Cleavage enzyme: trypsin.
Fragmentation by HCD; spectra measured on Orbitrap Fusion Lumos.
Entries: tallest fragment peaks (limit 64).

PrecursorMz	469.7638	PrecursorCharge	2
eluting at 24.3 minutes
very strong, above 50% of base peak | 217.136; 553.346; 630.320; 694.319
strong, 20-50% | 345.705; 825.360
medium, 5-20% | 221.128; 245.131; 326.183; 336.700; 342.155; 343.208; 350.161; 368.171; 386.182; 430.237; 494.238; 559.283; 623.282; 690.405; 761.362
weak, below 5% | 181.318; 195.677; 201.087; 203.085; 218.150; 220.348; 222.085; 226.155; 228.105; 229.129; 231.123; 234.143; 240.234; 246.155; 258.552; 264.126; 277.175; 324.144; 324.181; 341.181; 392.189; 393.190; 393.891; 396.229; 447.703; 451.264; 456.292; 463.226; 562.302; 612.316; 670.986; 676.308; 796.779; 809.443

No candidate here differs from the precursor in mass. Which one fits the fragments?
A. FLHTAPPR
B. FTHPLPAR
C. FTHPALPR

Candidate B. Count of matched b and y ions: 1 for A, 9 for B and 7 for C.

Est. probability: 0.99
Identified fragments: y2+ (246.155), y3+ (343.208), y4+ (456.292), y5+ (553.346), y5++ (277.175), y6+ (690.405), y6++ (345.705), y7++ (396.229), b3+ (386.182), y2-NH3+ (229.129), y3-NH3+ (326.183), b3-H2O+ (368.171), a2+ (221.128)
Likely co-fragmented peptide: LMAETM[Oxidation]AR, charge 2, m/z 469.73; its peaks: b2+ (245.131), y3+ (393.190), y4+ (494.238), y5+ (623.282), y6+ (694.319), y7+ (825.360)